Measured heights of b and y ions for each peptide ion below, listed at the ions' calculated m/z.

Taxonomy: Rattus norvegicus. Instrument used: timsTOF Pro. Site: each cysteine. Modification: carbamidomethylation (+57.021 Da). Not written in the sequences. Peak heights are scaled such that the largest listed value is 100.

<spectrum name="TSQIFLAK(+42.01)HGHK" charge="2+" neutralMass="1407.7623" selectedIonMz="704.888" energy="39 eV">
<mzs>284.172 317.146 341.193 430.230 478.252 577.298 648.358 690.382 719.395 832.479 979.547 1068.584 1092.631</mzs>
<intensities>50 74 96 91 73 94 84 53 100 60 88 26 51</intensities>
<assignment>"y2" "b3" "y3" "b4" "y4" "b5" "y5" "b6" "y6" "y7" "y8" "b9" "y9"</assignment>
</spectrum>

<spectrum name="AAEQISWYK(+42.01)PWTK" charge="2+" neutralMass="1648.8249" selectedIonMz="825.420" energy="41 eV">
<mzs>272.124 400.183 434.240 513.267 531.293 600.299 701.398 786.378 864.461 949.441 1050.541 1119.547 1137.573 1250.657 1378.715 1402.679 1507.758</mzs>
<intensities>43 67 4 28 100 31 77 25 49 20 23 16 32 28 16 15 22</intensities>
<assignment>"b3" "b4" "y3" "b5" "y4" "b6" "y5" "b7" "y6" "b8" "y7" "b9" "y8" "y9" "y10" "b11" "y11"</assignment>
</spectrum>

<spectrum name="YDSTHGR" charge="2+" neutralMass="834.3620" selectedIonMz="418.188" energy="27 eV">
<mzs>279.098 366.130 369.199 470.247 557.279 661.258 672.306</mzs>
<intensities>25 16 26 16 90 11 100</intensities>
<assignment>"b2" "b3" "y3" "y4" "y5" "b6" "y6"</assignment>
</spectrum>

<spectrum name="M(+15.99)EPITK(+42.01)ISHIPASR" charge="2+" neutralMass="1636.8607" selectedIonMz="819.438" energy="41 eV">
<mzs>277.085 374.138 430.241 487.222 543.325 588.270 680.384 758.375 767.416 871.459 880.500 958.491 1050.605 1095.550 1151.653 1208.634 1264.737 1361.790 1376.724</mzs>
<intensities>70 41 100 85 52 54 50 59 53 36 42 34 49 19 30 27 32 26 38</intensities>
<assignment>"b2" "b3" "y4" "b4" "y5" "b5" "y6" "b6" "y7" "b7" "y8" "b8" "y9" "b9" "y10" "b10" "y11" "y12" "b12"</assignment>
</spectrum>

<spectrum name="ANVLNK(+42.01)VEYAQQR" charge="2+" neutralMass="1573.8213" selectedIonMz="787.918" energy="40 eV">
<mzs>285.156 303.178 398.240 431.236 502.273 512.283 665.337 682.388 781.457 794.379 893.448 910.499 1063.553 1073.563 1144.600 1177.596 1272.658 1290.680</mzs>
<intensities>48 48 44 51 66 61 59 69 53 100 91 11 58 28 14 13 23 32</intensities>
<assignment>"b3" "y2" "b4" "y3" "y4" "b5" "y5" "b6" "b7" "y6" "y7" "b8" "y8" "b9" "b10" "y9" "b11" "y10"</assignment>
</spectrum>

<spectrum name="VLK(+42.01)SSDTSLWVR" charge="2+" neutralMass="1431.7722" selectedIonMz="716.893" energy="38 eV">
<mzs>274.187 383.265 460.267 470.297 557.329 573.351 660.383 761.430 876.457 963.489 1050.521 1220.627</mzs>
<intensities>70 64 54 80 41 93 84 75 58 52 100 48</intensities>
<assignment>"y2" "b3" "y3" "b4" "b5" "y4" "y5" "y6" "y7" "y8" "y9" "y10"</assignment>
</spectrum>